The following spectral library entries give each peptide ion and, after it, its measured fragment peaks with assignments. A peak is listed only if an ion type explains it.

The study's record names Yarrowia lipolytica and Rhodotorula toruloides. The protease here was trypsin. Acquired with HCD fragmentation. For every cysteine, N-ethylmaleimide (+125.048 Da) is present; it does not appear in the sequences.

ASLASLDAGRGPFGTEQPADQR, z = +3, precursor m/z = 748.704
- m/z=120.080, I=35 "imm(F)"
- m/z=158.091, I=47 "y1-17"
- m/z=175.117, I=60 "y1"
- m/z=254.147, I=254 "b3-18"
- m/z=272.158, I=88 "b3"
- m/z=303.174, I=327 "y2"
- m/z=343.193, I=53 "b4"
- m/z=586.291, I=220 "y5"
- m/z=714.344, I=114 "y6"
- m/z=758.363, I=190 "y14^2"
- m/z=793.879, I=316 "y15^2"
- m/z=851.392, I=550 "y16^2"
- m/z=907.933, I=333 "y17^2"
- m/z=951.449, I=999 "y18^2"
- m/z=977.961, I=98 "y19-18^2"
- m/z=986.967, I=740 "y19^2"
- m/z=1043.511, I=95 "y20^2"
Reliability: almost certain

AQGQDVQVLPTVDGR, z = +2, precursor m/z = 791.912
- m/z=175.118, I=94 "y1"
- m/z=183.076, I=78 "b2-17"
- m/z=186.086, I=48 "int. QG"
- m/z=200.102, I=213 "b2"
- m/z=232.140, I=246 "y2"
- m/z=257.125, I=64 "b3"
- m/z=301.114, I=68 "int. GQD"
- m/z=347.168, I=106 "y3"
- m/z=482.199, I=51 "b5-18"
- m/z=500.212, I=77 "b5"
- m/z=547.279, I=51 "y5"
- m/z=582.260, I=61 "b6-17"
- m/z=627.315, I=57 "y6-17"
- m/z=644.339, I=999 "y6"
- m/z=727.346, I=70 "b7"
- m/z=757.423, I=491 "y7"
- m/z=826.414, I=66 "b8"
- m/z=856.494, I=391 "y8"
- m/z=939.492, I=109 "b9"
- m/z=966.539, I=63 "y9-18"
- m/z=967.518, I=119 "y9-17"
- m/z=984.552, I=577 "y9"
- m/z=1083.622, I=252 "y10"
- m/z=1198.647, I=299 "y11"
- m/z=1383.730, I=247 "y13"
Reliability: almost certain

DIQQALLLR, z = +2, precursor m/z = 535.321
- m/z=175.118, I=140 "y1"
- m/z=201.122, I=999 "a2"
- m/z=229.117, I=243 "b2"
- m/z=257.123, I=94 "int. QQ"
- m/z=288.202, I=214 "y2"
- m/z=357.176, I=155 "b3"
- m/z=401.286, I=339 "y3"
- m/z=412.754, I=123 "y7-17^2"
- m/z=421.265, I=148 "y7^2"
- m/z=485.235, I=65 "b4"
- m/z=514.370, I=332 "y4"
- m/z=556.271, I=115 "b5"
- m/z=585.407, I=595 "y5"
- m/z=669.355, I=37 "b6"
- m/z=713.465, I=889 "y6"
- m/z=824.497, I=221 "y7-17"
- m/z=841.523, I=826 "y7"
Reliability: almost certain

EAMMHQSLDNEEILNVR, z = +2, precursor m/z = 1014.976
- m/z=110.070, I=200 "imm(H)"
- m/z=175.118, I=151 "y1"
- m/z=201.086, I=116 "b2"
- m/z=266.124, I=142 "int. HQ"
- m/z=269.106, I=69 "int. MH"
- m/z=314.116, I=64 "b3-18"
- m/z=332.126, I=199 "b3"
- m/z=388.229, I=129 "y3"
- m/z=501.314, I=191 "y4"
- m/z=572.232, I=188 "a5"
- m/z=582.216, I=79 "b5-18"
- m/z=600.227, I=290 "b5"
- m/z=614.397, I=120 "y5"
- m/z=710.273, I=94 "b6-18"
- m/z=728.286, I=258 "b6"
- m/z=743.444, I=107 "y6"
- m/z=783.896, I=518 "y13^2"
- m/z=815.313, I=89 "b7"
- m/z=849.412, I=170 "y14^2"
- m/z=872.482, I=71 "y7"
- m/z=910.397, I=71 "b8-18"
- m/z=914.935, I=158 "y15^2"
- m/z=928.404, I=57 "b8"
- m/z=950.452, I=98 "y16^2"
- m/z=986.525, I=372 "y8"
- m/z=1005.971, I=999 "prec-18^2"
- m/z=1043.423, I=107 "b9"
- m/z=1101.553, I=318 "y9"
- m/z=1214.637, I=287 "y10"
- m/z=1301.668, I=929 "y11"
- m/z=1411.717, I=99 "y12-18"
- m/z=1412.700, I=228 "y12-17"
- m/z=1415.547, I=89 "b12"
- m/z=1429.723, I=570 "y12"
- m/z=1566.786, I=245 "y13"
Reliability: almost certain

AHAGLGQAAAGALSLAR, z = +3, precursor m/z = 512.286
- m/z=129.065, I=39 "int. AG"
- m/z=175.118, I=57 "y1"
- m/z=246.155, I=43 "y2"
- m/z=318.166, I=206 "b7^2"
- m/z=345.172, I=62 "b8-17^2"
- m/z=353.685, I=463 "b8^2"
- m/z=359.240, I=108 "y3"
- m/z=389.203, I=242 "b9^2"
- m/z=424.721, I=63 "b10^2"
- m/z=446.272, I=417 "y4"
- m/z=450.246, I=57 "b5"
- m/z=453.233, I=122 "b11^2"
- m/z=507.267, I=53 "b6"
- m/z=559.356, I=390 "y5"
- m/z=630.393, I=182 "y6"
- m/z=635.326, I=432 "b7"
- m/z=687.415, I=999 "y7"
- m/z=706.363, I=494 "b8"
- m/z=758.451, I=722 "y8"
- m/z=777.400, I=252 "b9"
- m/z=829.488, I=217 "y9"
- m/z=848.437, I=53 "b10"
- m/z=900.523, I=67 "y10"
- m/z=905.458, I=95 "b11"
- m/z=976.495, I=124 "b12"
Reliability: almost certain